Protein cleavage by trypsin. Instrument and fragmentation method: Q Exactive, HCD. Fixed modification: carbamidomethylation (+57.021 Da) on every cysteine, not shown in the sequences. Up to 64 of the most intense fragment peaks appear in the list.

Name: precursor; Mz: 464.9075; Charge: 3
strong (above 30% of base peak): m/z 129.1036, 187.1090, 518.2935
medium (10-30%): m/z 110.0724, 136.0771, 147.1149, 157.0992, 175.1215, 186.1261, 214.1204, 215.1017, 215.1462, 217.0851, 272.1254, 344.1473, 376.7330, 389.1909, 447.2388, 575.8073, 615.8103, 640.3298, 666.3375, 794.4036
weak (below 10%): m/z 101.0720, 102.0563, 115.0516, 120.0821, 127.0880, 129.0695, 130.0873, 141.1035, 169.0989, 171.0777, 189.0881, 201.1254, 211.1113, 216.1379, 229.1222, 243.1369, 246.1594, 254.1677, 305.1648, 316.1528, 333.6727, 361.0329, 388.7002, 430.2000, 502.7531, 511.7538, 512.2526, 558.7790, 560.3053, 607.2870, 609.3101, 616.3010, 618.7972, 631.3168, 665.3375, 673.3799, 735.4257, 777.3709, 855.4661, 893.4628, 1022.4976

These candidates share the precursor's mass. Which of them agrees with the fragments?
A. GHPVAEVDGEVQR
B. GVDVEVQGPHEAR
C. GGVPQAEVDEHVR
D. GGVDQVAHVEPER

Select B (GVDVEVQGPHEAR). Matched b and y fragment ions: 1 for A, 15 for B, 3 for C and 3 for D.

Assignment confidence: secure, 99%
Peak identities:
* 101.0720 = immonium Q
* 102.0563 = immonium E
* 110.0724 = immonium H
* 129.1036 = a2
* 157.0992 = b2
* 175.1215 = y1
* 201.1254 = int. VE-CO
* 211.1113 = int. VE-H2O
* 229.1222 = int. VE
* 246.1594 = y2
* 272.1254 = b3
* 305.1648 = y5²⁺
* 333.6727 = y6²⁺
* 344.1473 = int. DVE
* 388.7002 = y7-H2O²⁺
* 389.1909 = y7-NH3²⁺
* 447.2388 = y8²⁺
* 502.7531 = y9-H2O²⁺
* 511.7538 = y9²⁺
* 512.2526 = y4
* 609.3101 = y5
* 618.7972 = y11²⁺
* 666.3375 = y6
* 777.3709 = y7-NH3
* 794.4036 = y7
* 893.4628 = y8
* 1022.4976 = y9